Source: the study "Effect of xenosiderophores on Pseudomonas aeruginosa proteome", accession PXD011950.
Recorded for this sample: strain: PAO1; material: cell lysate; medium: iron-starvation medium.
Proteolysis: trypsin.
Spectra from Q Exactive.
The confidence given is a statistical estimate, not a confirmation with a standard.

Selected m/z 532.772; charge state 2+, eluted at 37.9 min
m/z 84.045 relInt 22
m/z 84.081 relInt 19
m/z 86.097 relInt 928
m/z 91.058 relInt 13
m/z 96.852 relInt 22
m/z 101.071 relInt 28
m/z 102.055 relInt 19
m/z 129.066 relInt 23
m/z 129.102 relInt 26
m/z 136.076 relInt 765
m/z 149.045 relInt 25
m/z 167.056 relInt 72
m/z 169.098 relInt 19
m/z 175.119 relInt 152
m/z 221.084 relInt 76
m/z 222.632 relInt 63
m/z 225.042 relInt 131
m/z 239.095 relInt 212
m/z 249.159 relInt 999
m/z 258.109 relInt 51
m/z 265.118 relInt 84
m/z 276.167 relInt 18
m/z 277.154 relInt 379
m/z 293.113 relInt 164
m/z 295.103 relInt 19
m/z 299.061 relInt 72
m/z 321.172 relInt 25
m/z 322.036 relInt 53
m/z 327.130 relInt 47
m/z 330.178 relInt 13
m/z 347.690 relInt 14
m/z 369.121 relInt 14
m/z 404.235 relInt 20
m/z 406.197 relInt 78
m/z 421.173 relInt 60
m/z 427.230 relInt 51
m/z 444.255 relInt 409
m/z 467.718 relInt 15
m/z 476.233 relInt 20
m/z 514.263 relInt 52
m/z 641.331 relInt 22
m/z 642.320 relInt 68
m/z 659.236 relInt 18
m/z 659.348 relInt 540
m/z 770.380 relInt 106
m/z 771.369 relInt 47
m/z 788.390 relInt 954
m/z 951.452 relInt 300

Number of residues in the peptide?
Length: 9 residues.

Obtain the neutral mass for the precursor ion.
Result 1063.529 Da; calc: (m/z − 1.00728) × 2.

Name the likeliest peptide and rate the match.
1. IYEQSPATR (99%)

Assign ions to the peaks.
249.16 = a(2), 788.39 = y(7), 86.10 = immonium L/I, 136.08 = immonium Y, 659.35 = y(6), 444.26 = y(4), 277.15 = b(2), 951.45 = y(8), 293.11 = int(YE), 175.12 = y(1), 770.38 = y(7)-H2O, 265.12 = int(YE-CO), 406.20 = b(3), 642.32 = y(6)-NH3, 222.63 = y(4)²⁺, 421.17 = int(YEQ), 514.26 = y(5)-NH3, 427.23 = y(4)-NH3, 258.11 = int(EQ), 771.37 = b(7)-H2O, 101.07 = immonium Q, 321.17 = y(6)-H2O²⁺, 84.05 = immonium E-H2O, 641.33 = y(6)-H2O, 476.23 = y(8)²⁺, 102.06 = immonium E, 169.10 = int(PA), 276.17 = y(2), 467.72 = y(8)-NH3²⁺, 330.18 = y(6)²⁺

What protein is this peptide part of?
FAD dependent oxidoreductase domain-containing protein (PA2776, Q9I067), residues 203 to 211.

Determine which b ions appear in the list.
b2 and b3.

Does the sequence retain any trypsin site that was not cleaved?
None present.